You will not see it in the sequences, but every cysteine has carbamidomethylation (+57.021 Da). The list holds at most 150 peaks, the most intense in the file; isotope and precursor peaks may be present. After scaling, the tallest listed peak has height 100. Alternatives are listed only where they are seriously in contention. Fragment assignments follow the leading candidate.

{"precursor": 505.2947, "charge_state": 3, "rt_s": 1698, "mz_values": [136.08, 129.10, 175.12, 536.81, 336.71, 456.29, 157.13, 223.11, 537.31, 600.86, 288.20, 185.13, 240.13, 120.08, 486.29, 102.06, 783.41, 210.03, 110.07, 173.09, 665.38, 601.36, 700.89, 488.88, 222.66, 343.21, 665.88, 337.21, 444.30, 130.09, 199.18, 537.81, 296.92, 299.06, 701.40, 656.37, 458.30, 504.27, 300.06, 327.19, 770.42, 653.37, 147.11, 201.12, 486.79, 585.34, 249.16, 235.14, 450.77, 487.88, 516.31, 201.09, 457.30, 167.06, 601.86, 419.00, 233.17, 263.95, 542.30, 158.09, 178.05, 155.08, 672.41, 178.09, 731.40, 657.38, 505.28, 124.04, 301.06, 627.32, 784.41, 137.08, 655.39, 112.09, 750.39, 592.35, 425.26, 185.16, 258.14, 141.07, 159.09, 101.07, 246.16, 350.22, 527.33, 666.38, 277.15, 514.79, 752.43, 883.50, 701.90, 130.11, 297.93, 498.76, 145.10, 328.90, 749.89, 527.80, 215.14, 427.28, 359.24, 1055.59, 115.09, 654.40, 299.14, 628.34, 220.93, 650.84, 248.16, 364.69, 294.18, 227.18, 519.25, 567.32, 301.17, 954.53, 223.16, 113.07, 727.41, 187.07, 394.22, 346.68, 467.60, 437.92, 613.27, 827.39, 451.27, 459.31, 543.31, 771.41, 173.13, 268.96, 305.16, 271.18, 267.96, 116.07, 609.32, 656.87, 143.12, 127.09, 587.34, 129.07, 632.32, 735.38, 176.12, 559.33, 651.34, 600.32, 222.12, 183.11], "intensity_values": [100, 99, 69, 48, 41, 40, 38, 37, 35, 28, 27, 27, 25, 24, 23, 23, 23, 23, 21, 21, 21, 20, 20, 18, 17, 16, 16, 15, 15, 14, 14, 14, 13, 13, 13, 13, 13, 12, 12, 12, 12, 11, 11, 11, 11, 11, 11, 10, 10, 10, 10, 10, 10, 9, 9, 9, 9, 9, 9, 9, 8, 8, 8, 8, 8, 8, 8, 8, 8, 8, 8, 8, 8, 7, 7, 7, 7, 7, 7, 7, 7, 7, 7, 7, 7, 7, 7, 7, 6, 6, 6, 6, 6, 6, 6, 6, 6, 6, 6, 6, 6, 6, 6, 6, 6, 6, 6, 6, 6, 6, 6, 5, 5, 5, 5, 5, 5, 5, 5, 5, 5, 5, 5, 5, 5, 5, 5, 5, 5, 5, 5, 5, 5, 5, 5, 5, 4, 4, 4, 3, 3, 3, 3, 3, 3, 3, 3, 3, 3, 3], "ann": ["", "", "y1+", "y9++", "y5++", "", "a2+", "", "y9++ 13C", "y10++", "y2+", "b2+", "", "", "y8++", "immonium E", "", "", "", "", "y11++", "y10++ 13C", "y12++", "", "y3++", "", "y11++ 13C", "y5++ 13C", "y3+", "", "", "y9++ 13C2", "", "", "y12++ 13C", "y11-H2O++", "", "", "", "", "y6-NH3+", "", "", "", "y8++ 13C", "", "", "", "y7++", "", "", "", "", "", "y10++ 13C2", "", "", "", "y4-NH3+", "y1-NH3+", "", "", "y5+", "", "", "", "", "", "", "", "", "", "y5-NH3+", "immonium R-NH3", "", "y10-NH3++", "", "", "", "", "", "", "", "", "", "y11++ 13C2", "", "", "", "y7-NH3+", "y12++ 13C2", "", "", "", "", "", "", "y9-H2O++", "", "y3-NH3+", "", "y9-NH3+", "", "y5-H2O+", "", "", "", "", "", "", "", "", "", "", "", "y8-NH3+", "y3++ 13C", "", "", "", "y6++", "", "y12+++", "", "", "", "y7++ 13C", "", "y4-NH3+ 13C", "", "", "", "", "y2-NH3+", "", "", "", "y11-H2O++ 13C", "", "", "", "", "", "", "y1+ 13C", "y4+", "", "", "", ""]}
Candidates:
1. LAEKTALDIDRLR: almost certain, 99%
Modifications: none
Chemical formula: C65H116N20O21
Calculated mass: 1512.8624 Da
Mass error: -0.1 ppm
Explained intensity: 39%
Bonds covered: 12 of 12
From protein: Dynein axonemal heavy chain 10 (DNAH10, Q8IVF4)
Residues: 3633-3645
Precursor neutral mass: 1512.862 Da

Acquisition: Sample: Homo sapiens. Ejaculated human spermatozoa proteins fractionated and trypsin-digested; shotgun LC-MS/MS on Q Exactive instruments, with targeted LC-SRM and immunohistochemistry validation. Experimental condition: material: ejaculated spermatozoa. Cleavage enzyme: trypsin. Precursor fragmentation: HCD.